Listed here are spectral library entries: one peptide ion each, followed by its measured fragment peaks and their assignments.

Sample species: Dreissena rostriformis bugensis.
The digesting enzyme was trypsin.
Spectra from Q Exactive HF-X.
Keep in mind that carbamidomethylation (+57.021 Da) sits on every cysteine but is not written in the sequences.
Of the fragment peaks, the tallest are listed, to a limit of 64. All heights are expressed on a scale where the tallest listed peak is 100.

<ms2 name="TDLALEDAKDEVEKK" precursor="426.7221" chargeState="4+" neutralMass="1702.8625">
<mz>100.076 101.071 102.055 104.053 110.072 120.081 127.087 129.066 129.102 130.086 136.076 145.097 147.113 155.082 157.134 169.134 171.077 173.092 175.119 180.102 183.112 185.129 187.144 189.087 191.118 197.129 199.072 201.123 203.129 215.138 217.082 229.119 230.114 240.135 242.151 275.208 288.204 294.183 308.187 322.188 330.167 340.187 353.182 386.239 419.243 438.246 473.765 475.259 502.281 503.275 531.274 532.287 566.279 586.793 595.798 615.366 632.362 652.340 679.362 687.858 716.409 747.389 750.416 875.488</mz>
<intensity>13 9 15 9 12 81 9 18 100 22 40 30 38 10 52 9 26 26 32 8 13 37 33 20 16 20 8 49 10 18 34 16 14 14 11 22 11 7 10 40 14 22 20 8 39 9 12 7 49 12 11 33 79 14 12 52 7 11 35 12 7 19 8 7</intensity>
<annotation>"" "" "immonium E" "" "" "" "" "" "y1-H2O" "y1-NH3" "" "" "y1" "" "" "" "" "" "" "" "" "" "" "a2" "" "" "b2-H2O" "" "" "" "b2" "" "" "" "" "y2" "" "" "" "" "b3" "" "" "y3-H2O" "" "y7^2" "y8^2" "" "" "" "y9^2" "" "" "y10-H2O^2" "y10^2" "" "y5" "y11^2" "" "y12^2" "" "y6" "" "y7"</annotation>
</ms2>
Confidence: 99%

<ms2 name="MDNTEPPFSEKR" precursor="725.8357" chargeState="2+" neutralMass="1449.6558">
<mz>101.071 104.053 110.072 129.102 136.076 147.113 157.134 171.077 175.119 188.103 198.088 199.072 213.087 216.097 219.080 226.119 230.077 235.075 245.077 247.075 299.136 303.214 313.115 325.187 327.130 331.125 345.140 361.119 382.209 396.225 407.227 417.147 425.129 426.143 430.735 442.157 444.155 445.149 462.164 519.289 528.176 542.295 546.185 556.170 558.257 573.198 574.187 591.209 666.357 686.348 717.334 763.408 842.449 843.438 855.435 860.462 868.936 919.458 971.484 989.505 1033.493 1090.565 1091.551 1204.597</mz>
<intensity>2 6 2 6 2 3 3 2 7 2 4 2 2 5 3 4 3 2 2 9 2 9 6 6 3 2 2 6 3 4 3 2 2 2 17 3 10 3 6 3 3 7 3 3 2 5 3 2 2 5 2 12 3 7 2 100 11 4 2 8 3 4 3 2</intensity>
<annotation>"" "immonium M" "" "" "" "" "" "" "y1" "NT-CO internal" "NT-H2O internal" "" "" "NT internal" "a2" "" "DN internal" "" "" "b2" "" "y2" "DNT-H2O internal" "" "NTE-H2O internal" "DNT internal" "NTE internal" "b3" "y6^2" "" "" "" "" "" "y7^2" "" "b4-H2O" "" "b4" "y4" "" "" "" "" "PPFSE internal" "b5-H2O" "b5-NH3" "b5" "y5" "PPFSEK internal" "" "y6" "y7-H2O" "y7-NH3" "" "y7" "" "" "" "y8" "" "" "" "y10"</annotation>
</ms2>
Confidence: 99%